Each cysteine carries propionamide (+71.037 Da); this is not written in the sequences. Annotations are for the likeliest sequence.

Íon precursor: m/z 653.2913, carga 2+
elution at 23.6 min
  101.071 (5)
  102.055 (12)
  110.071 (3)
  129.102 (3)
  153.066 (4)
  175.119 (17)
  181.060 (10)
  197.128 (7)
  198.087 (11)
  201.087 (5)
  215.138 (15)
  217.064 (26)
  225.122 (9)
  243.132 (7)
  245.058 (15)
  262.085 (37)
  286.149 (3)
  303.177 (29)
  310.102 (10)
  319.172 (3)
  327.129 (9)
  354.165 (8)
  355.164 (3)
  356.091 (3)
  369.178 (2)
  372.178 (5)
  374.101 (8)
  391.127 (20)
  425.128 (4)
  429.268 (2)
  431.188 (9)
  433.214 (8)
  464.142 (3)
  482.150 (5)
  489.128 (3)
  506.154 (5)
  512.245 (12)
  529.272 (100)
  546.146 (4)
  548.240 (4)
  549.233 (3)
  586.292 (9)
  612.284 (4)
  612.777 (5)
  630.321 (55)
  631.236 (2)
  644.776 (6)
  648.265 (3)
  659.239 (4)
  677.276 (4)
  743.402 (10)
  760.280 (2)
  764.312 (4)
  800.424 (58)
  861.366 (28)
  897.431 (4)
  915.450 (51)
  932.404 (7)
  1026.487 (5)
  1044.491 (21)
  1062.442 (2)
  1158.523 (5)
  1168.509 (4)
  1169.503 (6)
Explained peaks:
y1 +R 175.119
y2 +Q 303.177
y4 +PE 529.272
y5 +T 630.321
y6 +L 743.402
y7 +G 800.424
y8 +D 915.450
y9 +E 1044.491
b2 +M(ox)N 262.085
b3 +E 391.127
b4 +D 506.154
y2-NH3 286.149
y4-NH3 512.245
y9-H2O 1026.487
b2-CH4SO 198.087
b2-NH3 245.058
b3-CH4SO 327.129
b3-NH3 374.101
b4-NH3 489.128
b5-NH3 546.146
b6-NH3 659.239
b7-NH3 760.280
parent-NH3++ 644.776
int LT-H2O 197.128
int LT 215.138
imm(Q) 101.071
imm(E) 102.055
Hits:
  M(ox)NEDGLTPEQR (prob. 0.99)
Molecular formula: C51H84N16O22S | Explained intensity: 70% | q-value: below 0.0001 | Protein: Visinin-like protein 1 (VSNL1, P62760) | Protein positions: 140-150 | Protein's organism: Homo sapiens | Precursor neutral mass: 1304.568 Da | Order not fixed by the main ion series: M1-N2, P8-E9
Probably co-isolated: ELEAPSEDNSGR, charge 2, m/z 652.29; its peaks: b2 243.132, y3 319.172, b3 372.178, y4 433.214, y5 548.240, y7 764.312, y8 861.366, y9 932.404

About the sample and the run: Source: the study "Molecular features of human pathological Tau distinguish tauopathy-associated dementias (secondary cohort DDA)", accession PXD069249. Derived from Homo sapiens. Sample conditions: material: brain tissue, Brodmann area 39; extract: sarkosyl-insoluble fraction; clinical group: corticobasal degeneration. Proteolysis: trypsin. The instrument in this experiment was Q Exactive HF; ions were fragmented by HCD.